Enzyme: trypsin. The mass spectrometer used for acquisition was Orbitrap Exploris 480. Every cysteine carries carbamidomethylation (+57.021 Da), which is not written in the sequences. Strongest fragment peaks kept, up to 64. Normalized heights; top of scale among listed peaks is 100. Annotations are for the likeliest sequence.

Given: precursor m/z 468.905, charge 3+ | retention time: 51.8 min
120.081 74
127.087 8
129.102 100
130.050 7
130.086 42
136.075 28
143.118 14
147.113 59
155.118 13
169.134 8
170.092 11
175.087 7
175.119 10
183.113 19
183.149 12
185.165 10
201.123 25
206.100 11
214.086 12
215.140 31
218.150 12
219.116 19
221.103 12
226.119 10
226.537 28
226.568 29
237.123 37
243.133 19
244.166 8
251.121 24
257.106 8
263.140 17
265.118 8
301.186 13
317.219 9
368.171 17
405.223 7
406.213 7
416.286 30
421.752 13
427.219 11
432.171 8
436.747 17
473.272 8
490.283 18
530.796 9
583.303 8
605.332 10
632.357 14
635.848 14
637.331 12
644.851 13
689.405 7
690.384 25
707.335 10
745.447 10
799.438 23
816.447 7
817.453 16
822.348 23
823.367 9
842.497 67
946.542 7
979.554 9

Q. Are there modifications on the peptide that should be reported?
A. Yes, this peptide carries oxidation on M3.

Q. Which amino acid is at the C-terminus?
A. That is lysine (K).

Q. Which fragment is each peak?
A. 147.113: y1 | 317.219: y3 | 416.286: y4 | 632.357: y6 | 745.447: y7 | 842.497: y8 | 421.752: y8^2 | 979.554: y9 | 490.283: y9^2 | 637.331: y11^2 | 129.102: y1-18 | 130.086: y1-17 | 605.332: y11-64^2 | 251.121: a2 | 427.219: int. PLTD | 432.171: int. FM[Oxidation]H | 120.081: imm. F

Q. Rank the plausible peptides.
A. MFM[Oxidation]HPLTDVGIK
Confidence: 0.90
Runners-up: M[Oxidation]FMHPLTDVGIK (confidence 0.10)
The fragments leave the site open.

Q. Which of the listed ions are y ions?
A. y1, y3, y4, y6, y7, y8, y9 and y11.

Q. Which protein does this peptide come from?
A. Probable transaldolase (tal, H9UEJ5), residues 192 to 203.

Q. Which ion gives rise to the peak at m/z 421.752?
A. The peak at m/z 421.752 is assigned to y8^2, which represents the last 8 residues (PLTDVGIK), charge 2+.

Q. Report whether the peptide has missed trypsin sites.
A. No, none.